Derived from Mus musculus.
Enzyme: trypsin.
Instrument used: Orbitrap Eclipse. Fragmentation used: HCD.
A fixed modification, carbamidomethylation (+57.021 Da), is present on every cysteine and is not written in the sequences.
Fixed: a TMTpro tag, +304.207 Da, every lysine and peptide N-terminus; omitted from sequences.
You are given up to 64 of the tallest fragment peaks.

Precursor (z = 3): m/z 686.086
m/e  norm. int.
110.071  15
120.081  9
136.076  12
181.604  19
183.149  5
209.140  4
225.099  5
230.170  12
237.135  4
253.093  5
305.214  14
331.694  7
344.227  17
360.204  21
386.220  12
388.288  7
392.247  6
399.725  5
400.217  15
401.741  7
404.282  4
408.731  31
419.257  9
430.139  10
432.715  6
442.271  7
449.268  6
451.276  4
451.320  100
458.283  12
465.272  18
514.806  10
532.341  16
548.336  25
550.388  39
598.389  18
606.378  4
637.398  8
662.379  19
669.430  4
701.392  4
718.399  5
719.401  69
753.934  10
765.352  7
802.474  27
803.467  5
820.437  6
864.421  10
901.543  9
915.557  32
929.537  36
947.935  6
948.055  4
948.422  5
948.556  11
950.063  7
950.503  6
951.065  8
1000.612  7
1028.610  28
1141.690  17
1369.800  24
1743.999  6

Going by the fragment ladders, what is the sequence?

The 3+ precursor at m/z 686.086 corresponds to a neutral mass of 2055.236 Da.

Reading from the C-terminal end, the y series starts at water plus a proton (19.018):
y1 451.320: +432.302 = K(+304.21)
y2 550.388: +99.068 = V
y4 802.474: +252.086 = maybe D + H; order not shown
y5 915.557: +113.083 = L/I
Mass difference, last y ion to MH+: 1140.69 = a gap (residues unknown)

The b series is read from the N-terminus and starts from a proton (1.007):
b1 392.247: +391.240 = S with the terminal +304.21
b2 449.268: +57.021 = G
b3 548.336: +99.068 = V
b4 662.379: +114.043 = N
b5 719.401: +57.022 = G
b7 929.537: +210.136 = maybe L/I + P; order not shown
b8 1028.610: +99.073 = V
b9 1141.690: +113.080 = L/I
b11 1369.800: +228.110 = maybe D + L/I, or E + V, or M + P; order not shown
Interval from the last b ion to the full peptide (MH+ less H2O): 668.43 = a gap (residues unknown)

Joining the ladders at b 1369.800 and y 802.474: 115.02 = D
Joining the ladders at b 1369.800 and y 550.388: 137.06 = H

Together the steps give SGVNG<210.136>VLLDHVK, with each open stretch written as its mass. Any L could be I.

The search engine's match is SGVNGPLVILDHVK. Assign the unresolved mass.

210.136: PL, 210.137 by calculation
Its calculated mass is 2055.234 Da, and the precursor gives 2055.236.

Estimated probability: 99%
Peaks accounted for: 110.071 Imm-H | 209.140 int(HV-CO) | 225.099 int(DH-CO) | 237.135 int(HV) | 253.093 int(DH) | 305.214 cleaved tag | 344.227 y3^2+ | 392.247 b1 | 401.741 y4^2+ | 449.268 b2 | 451.320 y1 | 458.283 y5^2+ | 548.336 b3 | 550.388 y2 | 662.379 b4 | 669.430 y9^2+ | 701.392 b5-H2O | 719.401 b5 | 753.934 b12^2+ | 802.474 y4 | 803.467 b13^2+ | 901.543 a7 | 915.557 y5 | 929.537 b7 | 1000.612 a8 | 1028.610 b8 | 1141.690 b9 | 1369.800 b11